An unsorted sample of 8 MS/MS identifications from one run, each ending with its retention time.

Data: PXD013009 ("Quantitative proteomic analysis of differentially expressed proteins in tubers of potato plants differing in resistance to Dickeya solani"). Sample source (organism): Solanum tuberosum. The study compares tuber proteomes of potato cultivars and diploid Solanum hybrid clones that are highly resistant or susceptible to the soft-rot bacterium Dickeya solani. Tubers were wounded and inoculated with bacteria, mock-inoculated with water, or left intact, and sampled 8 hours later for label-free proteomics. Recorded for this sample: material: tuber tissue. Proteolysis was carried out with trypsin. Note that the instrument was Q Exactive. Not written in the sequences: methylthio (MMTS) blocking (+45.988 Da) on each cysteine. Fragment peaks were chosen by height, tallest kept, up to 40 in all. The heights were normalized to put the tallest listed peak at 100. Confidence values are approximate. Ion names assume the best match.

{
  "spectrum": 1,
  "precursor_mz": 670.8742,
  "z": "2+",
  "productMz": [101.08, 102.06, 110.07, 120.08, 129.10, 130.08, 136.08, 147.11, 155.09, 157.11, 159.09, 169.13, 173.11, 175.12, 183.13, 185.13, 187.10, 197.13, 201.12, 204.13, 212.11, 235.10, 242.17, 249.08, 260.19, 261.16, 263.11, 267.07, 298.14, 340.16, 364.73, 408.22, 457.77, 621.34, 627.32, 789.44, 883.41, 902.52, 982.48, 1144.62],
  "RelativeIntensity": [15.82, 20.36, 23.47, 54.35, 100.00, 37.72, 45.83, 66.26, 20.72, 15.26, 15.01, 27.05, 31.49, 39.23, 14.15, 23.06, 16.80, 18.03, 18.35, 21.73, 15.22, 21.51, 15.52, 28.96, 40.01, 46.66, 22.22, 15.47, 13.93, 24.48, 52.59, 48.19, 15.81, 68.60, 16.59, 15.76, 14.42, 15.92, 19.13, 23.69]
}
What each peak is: y1+ (147.11), y2+ (260.19), y7+ (789.44), y8+ (902.52), y11+ (1144.62), y12++ (621.34), b2+ (197.13), b9+ (883.41), b10+ (982.48), y1-H2O+ (129.10), internal PGGQ (340.16)
Possible peptides:
#1 VPGGQLEDSVVLK (firm)
Elution time: 67.3 minutes

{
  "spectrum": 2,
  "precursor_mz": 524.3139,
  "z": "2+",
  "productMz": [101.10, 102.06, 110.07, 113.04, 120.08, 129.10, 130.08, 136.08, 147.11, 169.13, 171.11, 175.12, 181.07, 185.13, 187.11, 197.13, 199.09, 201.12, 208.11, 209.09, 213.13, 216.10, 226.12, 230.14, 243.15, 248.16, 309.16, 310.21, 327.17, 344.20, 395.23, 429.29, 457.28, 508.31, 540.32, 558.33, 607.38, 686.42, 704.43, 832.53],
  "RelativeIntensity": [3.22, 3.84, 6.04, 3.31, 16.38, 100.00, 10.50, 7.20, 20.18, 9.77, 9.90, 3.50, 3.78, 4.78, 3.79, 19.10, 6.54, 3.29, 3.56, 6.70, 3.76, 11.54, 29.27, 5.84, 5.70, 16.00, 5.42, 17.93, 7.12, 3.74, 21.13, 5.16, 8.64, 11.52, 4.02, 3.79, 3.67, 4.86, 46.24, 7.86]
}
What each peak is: y1+ (147.11), y2+ (248.16), y3+ (395.23), y4+ (508.31), y5+ (607.38), y6+ (704.43), y7+ (832.53), b2+ (216.10), b3+ (344.20), b5+ (540.32), y6-H2O+ (686.42), b3-NH3+ (327.17), internal PVIF (457.28), internal PVIFT (558.33), Imm-F (120.08)
Possible peptides:
#1 TNKPVIFTK (firm)
Elution time: 36.2 minutes

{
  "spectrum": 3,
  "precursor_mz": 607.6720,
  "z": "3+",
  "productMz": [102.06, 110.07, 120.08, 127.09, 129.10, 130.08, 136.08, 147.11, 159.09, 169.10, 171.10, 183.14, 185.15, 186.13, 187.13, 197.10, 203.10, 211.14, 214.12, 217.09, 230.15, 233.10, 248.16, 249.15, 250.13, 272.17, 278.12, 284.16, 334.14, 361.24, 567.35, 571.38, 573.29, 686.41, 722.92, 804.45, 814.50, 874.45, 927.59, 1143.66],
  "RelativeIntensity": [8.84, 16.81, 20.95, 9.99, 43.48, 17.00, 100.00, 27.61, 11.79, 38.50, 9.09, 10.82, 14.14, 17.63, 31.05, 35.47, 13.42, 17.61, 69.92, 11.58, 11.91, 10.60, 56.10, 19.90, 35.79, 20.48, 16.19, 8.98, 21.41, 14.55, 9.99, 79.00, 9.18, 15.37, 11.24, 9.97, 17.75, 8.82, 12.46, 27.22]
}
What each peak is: y1+ (147.11), y2+ (248.16), y3+ (361.24), y5+ (571.38), y6+ (686.41), y7+ (814.50), y8+ (927.59), y10+ (1143.66), y13++ (722.92), y14++ (804.45), b2+ (214.12), y1-H2O+ (129.10), y2-H2O+ (230.15), a2+ (186.13), Imm-E (102.06), Imm-Y (136.08)
Possible peptides:
#1 VNYSTISEIKDPLITK (firm)
Elution time: 81.7 minutes

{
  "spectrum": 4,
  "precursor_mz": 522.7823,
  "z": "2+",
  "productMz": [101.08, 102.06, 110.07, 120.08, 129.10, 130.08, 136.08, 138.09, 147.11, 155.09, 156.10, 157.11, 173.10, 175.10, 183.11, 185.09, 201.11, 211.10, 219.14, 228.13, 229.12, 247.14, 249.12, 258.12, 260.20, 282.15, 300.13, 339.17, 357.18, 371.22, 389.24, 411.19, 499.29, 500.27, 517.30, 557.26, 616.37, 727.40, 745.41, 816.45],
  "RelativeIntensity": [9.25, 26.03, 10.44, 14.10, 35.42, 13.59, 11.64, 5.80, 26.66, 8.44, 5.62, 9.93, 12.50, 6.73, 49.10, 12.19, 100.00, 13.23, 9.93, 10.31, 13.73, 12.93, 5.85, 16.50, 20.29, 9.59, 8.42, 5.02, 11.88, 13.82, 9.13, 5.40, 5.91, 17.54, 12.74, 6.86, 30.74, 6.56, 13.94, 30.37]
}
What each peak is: y2+ (260.20), y3+ (389.24), y4+ (517.30), y5+ (616.37), y6+ (745.41), y7+ (816.45), b2+ (229.12), y4-H2O+ (499.29), y4-NH3+ (500.27), y6-H2O+ (727.40), b3-H2O+ (282.15), b4-H2O+ (411.19), a1+ (102.06), internal EVQ-H2O (339.17), internal EVQ (357.18)
Possible peptides:
#1 EVAEVQELK (firm)
Elution time: 40.8 minutes

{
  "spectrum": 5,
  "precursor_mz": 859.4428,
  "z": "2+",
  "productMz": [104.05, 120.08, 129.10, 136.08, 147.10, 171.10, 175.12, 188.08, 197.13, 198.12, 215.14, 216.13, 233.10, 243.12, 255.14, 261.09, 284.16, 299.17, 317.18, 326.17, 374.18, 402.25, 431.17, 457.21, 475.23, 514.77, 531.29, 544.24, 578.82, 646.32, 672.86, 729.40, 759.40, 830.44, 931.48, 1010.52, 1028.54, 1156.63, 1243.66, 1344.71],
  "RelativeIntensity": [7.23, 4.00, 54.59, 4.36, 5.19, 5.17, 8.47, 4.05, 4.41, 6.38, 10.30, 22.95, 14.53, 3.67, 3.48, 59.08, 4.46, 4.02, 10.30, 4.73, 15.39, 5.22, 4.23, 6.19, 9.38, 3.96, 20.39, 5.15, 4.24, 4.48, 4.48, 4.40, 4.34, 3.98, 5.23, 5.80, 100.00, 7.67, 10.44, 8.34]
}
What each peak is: y1+ (175.12), y3+ (402.25), y4+ (531.29), y5+ (646.32), y6+ (759.40), y7+ (830.44), y8+ (931.48), y9+ (1028.54), y9++ (514.77), y10+ (1156.63), y10++ (578.82), y11+ (1243.66), y12+ (1344.71), y12++ (672.86), y13++ (729.40), b2+ (261.09), b3+ (374.18), b4+ (475.23), y9-H2O+ (1010.52), b4-H2O+ (457.21), b5-H2O+ (544.24), a2+ (233.10), internal SK (216.13), Imm-M (104.05)
Possible peptides:
#1 MEITSKPTALDEINR (firm)
Elution time: 62.0 minutes

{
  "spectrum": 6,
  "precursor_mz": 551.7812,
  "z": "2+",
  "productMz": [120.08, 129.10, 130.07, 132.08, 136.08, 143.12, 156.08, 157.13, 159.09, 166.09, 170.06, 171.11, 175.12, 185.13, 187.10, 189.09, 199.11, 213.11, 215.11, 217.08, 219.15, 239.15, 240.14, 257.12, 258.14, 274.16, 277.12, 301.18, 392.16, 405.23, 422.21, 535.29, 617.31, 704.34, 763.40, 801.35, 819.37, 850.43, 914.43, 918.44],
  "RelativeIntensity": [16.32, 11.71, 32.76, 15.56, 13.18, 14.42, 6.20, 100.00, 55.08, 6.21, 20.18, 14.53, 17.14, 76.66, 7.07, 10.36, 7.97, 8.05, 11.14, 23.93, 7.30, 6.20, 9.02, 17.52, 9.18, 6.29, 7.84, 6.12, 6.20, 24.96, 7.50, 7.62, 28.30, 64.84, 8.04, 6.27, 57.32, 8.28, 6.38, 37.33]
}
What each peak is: y1+ (175.12), y3+ (405.23), y5+ (617.31), y6+ (704.34), y7+ (819.37), y8+ (918.44), y7-H2O+ (801.35), a2+ (157.13)
Possible peptides:
#1 ALVDSPDMVR (firm)
Elution time: 52.5 minutes

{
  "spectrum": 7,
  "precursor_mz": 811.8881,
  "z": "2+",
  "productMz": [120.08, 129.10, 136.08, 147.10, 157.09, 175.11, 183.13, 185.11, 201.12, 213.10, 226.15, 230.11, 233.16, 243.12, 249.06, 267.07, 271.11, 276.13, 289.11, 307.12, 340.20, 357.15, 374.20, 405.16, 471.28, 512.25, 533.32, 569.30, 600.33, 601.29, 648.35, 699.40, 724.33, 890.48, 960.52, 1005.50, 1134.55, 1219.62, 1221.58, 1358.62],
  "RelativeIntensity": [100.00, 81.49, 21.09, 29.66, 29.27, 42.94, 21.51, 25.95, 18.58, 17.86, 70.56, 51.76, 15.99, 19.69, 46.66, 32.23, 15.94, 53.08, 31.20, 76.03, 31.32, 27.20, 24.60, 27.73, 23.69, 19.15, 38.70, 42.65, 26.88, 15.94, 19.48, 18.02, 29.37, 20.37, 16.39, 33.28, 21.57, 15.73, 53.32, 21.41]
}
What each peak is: y4+ (533.32), y5+ (648.35), y7+ (890.48), y8+ (1005.50), y9+ (1134.55), y10+ (1221.58), b4+ (289.11)
Possible peptides:
#1 SSGGLSEDEIDKMVR (firm)
Elution time: 65.6 minutes

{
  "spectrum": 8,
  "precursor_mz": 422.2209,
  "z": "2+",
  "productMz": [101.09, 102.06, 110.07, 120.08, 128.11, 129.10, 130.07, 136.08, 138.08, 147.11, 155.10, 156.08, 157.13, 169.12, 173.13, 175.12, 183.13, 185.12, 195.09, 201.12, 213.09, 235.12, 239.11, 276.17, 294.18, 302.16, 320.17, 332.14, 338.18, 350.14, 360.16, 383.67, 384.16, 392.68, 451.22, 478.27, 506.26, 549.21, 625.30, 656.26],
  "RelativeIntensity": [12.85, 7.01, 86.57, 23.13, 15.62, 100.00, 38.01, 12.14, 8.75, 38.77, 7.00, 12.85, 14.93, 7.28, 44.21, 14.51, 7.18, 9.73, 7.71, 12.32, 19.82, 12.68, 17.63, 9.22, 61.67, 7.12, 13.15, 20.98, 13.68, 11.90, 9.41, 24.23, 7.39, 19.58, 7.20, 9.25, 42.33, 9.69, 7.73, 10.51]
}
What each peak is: y1+ (147.11), y2+ (294.18), y4+ (506.26), b2+ (201.12), b3+ (338.18), y1-H2O+ (129.10), y5-H2O+ (625.30), b3-H2O+ (320.17), a2+ (173.13), internal HP (235.12), internal TH (239.11), internal HPD (350.14), internal PDF (360.16), Imm-H (110.07), Imm-F (120.08)
Possible peptides:
#1 VTHPDFK (good)
Elution time: 24.9 minutes